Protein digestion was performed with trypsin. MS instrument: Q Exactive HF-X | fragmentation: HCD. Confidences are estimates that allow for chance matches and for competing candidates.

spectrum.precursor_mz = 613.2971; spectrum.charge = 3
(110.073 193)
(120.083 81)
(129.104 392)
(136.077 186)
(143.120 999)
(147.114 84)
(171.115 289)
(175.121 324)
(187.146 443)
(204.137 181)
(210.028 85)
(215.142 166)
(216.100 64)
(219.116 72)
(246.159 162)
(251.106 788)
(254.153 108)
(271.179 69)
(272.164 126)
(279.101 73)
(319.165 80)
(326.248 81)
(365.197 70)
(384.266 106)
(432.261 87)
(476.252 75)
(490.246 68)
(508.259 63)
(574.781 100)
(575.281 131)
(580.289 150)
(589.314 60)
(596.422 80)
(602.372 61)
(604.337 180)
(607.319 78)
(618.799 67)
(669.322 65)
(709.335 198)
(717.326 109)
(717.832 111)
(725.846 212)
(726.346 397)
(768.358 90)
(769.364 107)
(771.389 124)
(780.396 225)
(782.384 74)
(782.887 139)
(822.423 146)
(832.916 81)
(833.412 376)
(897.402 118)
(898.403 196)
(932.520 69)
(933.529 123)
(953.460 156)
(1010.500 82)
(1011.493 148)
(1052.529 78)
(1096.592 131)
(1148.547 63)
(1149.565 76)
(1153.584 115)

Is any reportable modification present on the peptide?
No, there is none to report.

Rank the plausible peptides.
DYPTAHTVMLEQNYR
Est. probability: 0.99
Lower-ranked matches: n/a

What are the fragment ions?
imm H	110.073
imm Y	136.077
y1	175.121
a2	251.106
b2	279.101
internal-PTAHT	508.259
y4	580.289
y5	709.335
y13-18(2+)	771.389
y13(2+)	780.396
y6	822.423
y7	953.460
y8	1052.529
y9	1153.584
Looks chimeric with: GITINTSHIEYETEAR, charge 3, m/z 611.98; its peaks: b2 171.115, y2 246.159, b3 272.164, y4 476.252, y6 768.358, y7 897.402